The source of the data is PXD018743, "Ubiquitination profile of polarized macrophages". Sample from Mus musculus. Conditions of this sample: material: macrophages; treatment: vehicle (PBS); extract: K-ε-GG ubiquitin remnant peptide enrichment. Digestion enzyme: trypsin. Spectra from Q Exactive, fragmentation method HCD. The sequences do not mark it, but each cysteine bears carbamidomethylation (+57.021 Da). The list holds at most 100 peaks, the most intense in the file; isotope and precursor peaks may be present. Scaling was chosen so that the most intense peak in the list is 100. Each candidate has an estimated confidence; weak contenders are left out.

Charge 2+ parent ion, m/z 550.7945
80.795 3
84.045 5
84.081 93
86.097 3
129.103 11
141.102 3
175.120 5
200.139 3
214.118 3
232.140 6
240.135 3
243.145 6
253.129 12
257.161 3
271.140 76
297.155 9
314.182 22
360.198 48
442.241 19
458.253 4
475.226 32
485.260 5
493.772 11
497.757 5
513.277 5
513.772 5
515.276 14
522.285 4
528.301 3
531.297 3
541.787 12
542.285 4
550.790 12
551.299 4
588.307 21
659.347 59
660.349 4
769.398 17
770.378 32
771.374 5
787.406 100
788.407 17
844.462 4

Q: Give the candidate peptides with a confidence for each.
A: AK(gg)QAIDQGR - confident

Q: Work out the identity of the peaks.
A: 175.120 is y(1) +R | 232.140 is y(2) +G | 360.198 is y(3) +Q | 475.226 is y(4) +D | 588.307 is y(5) +I | 659.347 is y(6) +A | 787.406 is y(7) +Q | 515.276 is y(8)^2 +K(gg) | 314.182 is b(2) +AK(gg) | 442.241 is b(3) +Q | 513.277 is b(4) +A | 769.398 is y(7)-18 | 770.378 is y(7)-17 | 297.155 is b(2)-17 | 541.787 is parent-18^2 | 550.790 is parent^2 | 84.045 is imm Q-17 | 86.097 is imm L/I | 542.285 is parent-18^2 iso1 | 660.349 is y(6) iso1 | 788.407 is y(7) iso1

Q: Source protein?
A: NEDD4-binding protein 2-like 2 (N4bp2l2, Q8JZS6), residues 454 to 462.

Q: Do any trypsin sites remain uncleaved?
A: Missed sites: 0.

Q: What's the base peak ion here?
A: The signal at m/z 787.406 is annotated y(7): the last 7 residues (QAIDQGR), charge 1+.

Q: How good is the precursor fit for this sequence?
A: The calculated m/z equals 550.7940; accordingly, the error equals +0.9 ppm.